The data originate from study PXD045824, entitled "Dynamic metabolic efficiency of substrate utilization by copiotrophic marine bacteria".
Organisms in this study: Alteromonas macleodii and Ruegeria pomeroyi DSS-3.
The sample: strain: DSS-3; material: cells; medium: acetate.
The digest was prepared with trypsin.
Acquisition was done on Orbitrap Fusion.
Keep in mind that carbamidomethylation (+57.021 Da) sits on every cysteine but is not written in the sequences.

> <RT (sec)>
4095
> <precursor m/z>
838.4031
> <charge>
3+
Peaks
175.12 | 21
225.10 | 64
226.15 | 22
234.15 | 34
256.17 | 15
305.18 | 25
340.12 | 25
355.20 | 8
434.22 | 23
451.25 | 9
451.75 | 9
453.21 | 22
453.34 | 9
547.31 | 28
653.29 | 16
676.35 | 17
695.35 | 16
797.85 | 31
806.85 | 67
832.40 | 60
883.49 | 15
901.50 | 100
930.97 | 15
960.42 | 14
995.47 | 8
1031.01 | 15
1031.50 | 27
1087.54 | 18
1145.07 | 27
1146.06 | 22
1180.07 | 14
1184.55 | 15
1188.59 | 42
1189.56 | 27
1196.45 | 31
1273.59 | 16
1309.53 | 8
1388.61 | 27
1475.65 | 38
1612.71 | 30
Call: HSDIAELRDTTEEDPKELEASK
Match confidence: confident
Chemical formula: C104H169N29O43
Error: -2.2 ppm
Share of listed intensity explained: 75%
Protein match: Succinate--CoA ligase [ADP-forming] subunit beta (sucC, Q5LXC4)
Position in protein: 236-257
Species: Ruegeria pomeroyi
Neutral mass: 2512.187 Da
Labelled peaks: b2 = 225.10 | int(PK) = 226.15 | y2 = 234.15 | y3 = 305.18 | b3 = 340.12 | int(PKE) = 355.20 | y4 = 434.22 | y8 2+ = 451.25 | y8 2+ isotope = 451.75 | b4 = 453.21 | y5 = 547.31 | b6 = 653.29 | y6 = 676.35 | b14-H2O 2+ = 797.85 | b14 2+ = 806.85 | precursor-H2O 3+ = 832.40 | y8-H2O = 883.49 | y8 = 901.50 | y16 2+ = 930.97 | y17 2+ = 995.47 | y18 2+ = 1031.01 | b18-H2O 2+ = 1031.50 | y19 2+ = 1087.54 | y20 2+ = 1145.07 | y21-NH3 2+ = 1180.07 | y21 2+ = 1188.59 | b14 = 1612.71